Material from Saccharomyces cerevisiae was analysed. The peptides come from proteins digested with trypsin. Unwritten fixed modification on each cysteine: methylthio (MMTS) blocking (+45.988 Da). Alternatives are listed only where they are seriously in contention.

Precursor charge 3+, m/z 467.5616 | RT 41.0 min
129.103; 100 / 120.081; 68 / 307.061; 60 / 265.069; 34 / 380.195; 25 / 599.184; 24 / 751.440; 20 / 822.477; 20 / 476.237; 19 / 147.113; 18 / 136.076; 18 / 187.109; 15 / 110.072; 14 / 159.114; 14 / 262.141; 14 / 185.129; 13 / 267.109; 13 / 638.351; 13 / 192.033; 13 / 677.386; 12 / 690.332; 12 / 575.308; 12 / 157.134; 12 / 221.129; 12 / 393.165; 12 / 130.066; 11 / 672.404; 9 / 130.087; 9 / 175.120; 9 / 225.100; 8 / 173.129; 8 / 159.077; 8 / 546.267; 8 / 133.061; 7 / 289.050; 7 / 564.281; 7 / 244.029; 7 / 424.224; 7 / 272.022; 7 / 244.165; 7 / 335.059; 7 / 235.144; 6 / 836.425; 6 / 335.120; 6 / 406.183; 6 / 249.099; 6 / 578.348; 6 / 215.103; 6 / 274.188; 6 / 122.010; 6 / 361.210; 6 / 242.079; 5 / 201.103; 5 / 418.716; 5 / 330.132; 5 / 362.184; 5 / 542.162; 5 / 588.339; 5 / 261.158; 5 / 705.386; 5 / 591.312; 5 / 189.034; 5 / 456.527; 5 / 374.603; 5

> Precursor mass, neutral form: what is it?
A neutral mass of 1399.663 Da follows from (m/z − 1.00728) × 3.

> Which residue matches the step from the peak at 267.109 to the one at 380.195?
That is a gap of 113.086, so it matches leucine or isoleucine (L/I) (residue mass 113.084).

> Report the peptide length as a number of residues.
Residues: 12.

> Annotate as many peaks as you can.
- y_1, 147.113
- y_2, 262.141
- y_3, 361.210
- y_4, 476.237
- y_5, 575.308
- y_6, 690.332
- b_2, 267.109
- b_3, 380.195
- b_5, 564.281
- y_1-H2O, 129.103
- y_1-NH3, 130.087
- b_2-H2O, 249.099
- b_3-H2O, 362.184
- b_5-H2O, 546.267
- int DVD, 330.132
- imm. H, 110.072
- imm. F, 120.081

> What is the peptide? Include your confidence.
EHLPSFDVDVDK, very strong

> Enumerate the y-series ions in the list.
y1, y2, y3, y4, y5 and y6.

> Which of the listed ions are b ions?
b2, b3 and b5.

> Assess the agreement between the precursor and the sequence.
The calculated value is m/z 467.5613, and the resulting error is +0.7 ppm.

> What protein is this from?
Probable ferric reductase transmembrane component 8 (FRE8, Q12209), residues 12 to 23.